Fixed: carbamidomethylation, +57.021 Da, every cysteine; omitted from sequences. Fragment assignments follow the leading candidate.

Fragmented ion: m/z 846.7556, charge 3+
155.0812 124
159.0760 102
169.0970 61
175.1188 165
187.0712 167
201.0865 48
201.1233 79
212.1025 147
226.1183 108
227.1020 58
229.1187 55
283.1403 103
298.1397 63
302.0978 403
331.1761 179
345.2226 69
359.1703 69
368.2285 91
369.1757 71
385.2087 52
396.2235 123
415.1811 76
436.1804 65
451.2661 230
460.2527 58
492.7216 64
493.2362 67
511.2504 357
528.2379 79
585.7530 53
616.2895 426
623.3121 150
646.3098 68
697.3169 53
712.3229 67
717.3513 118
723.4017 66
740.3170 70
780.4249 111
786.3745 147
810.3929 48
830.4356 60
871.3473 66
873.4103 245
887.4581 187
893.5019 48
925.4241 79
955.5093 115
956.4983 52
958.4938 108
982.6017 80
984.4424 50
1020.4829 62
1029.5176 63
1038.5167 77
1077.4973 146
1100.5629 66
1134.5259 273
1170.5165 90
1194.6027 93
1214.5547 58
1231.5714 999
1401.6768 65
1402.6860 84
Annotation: [(155.0812, "int PG"), (159.0760, "a2"), (175.1188, "y1"), (187.0712, "b2"), (201.1233, "int DL-CO"), (212.1025, "int PGG"), (226.1183, "int PQ"), (229.1187, "int DL"), (283.1403, "int PQG"), (302.0978, "b3"), (359.1703, "int PGGF"), (385.2087, "int DIVG"), (396.2235, "int LPQG"), (415.1811, "b4"), (451.2661, "y3"), (511.2504, "int PQGID"), (616.2895, "y11++"), (623.3121, "y5"), (697.3169, "b7"), (786.3745, "y6"), (810.3929, "b8"), (873.4103, "y7"), (925.4241, "b9"), (1020.4829, "y8"), (1038.5167, "b10"), (1077.4973, "y9"), (1134.5259, "y10"), (1194.6027, "b12"), (1214.5547, "y11-NH3"), (1231.5714, "y11"), (1401.6768, "y13"), (1402.6860, "y13 isotope")]
Peptide call: DADLPQGIDIVGIPGGFSYGDYLR
Estimated confidence: 0.99
Not ruled out: none close
PTMs: none | Formula: C115H172N28O37 | Calculated mass: 2537.2438 Da | Precursor error: +0.5 ppm | Cleavages seen: 18 of 23 | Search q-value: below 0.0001 | Organism: Ruegeria pomeroyi

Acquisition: Organisms in this study: Alteromonas macleodii and Ruegeria pomeroyi DSS-3. Protease: trypsin. Spectrometer: Orbitrap Fusion.